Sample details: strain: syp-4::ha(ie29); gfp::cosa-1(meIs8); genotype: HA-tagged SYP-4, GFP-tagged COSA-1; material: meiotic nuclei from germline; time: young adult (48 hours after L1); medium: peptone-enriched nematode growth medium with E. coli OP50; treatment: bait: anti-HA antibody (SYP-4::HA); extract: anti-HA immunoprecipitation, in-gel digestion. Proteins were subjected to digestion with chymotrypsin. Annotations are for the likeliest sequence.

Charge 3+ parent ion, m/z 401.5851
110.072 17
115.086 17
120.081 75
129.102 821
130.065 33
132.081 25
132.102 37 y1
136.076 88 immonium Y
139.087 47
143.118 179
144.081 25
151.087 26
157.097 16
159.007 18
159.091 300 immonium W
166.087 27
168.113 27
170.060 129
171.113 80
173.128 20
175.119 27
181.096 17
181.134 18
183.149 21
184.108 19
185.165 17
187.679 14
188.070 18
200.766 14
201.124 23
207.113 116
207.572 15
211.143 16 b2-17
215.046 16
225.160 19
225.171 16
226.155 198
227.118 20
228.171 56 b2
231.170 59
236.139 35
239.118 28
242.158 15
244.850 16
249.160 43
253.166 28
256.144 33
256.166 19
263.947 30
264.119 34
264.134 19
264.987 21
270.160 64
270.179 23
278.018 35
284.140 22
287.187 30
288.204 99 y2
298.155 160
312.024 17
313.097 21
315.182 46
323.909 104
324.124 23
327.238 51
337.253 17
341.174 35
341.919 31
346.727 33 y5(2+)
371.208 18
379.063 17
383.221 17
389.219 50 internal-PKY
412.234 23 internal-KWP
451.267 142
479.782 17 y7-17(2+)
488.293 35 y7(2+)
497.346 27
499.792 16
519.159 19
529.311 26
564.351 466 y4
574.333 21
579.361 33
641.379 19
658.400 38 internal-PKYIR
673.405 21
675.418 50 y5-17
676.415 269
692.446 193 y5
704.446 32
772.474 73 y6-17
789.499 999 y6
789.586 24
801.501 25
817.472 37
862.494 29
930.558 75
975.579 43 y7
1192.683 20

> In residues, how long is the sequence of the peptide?
9 residues in total.

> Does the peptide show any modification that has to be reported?
No modifications to list.

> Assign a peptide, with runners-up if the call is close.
{"VKWPKYIRL": "very strong"}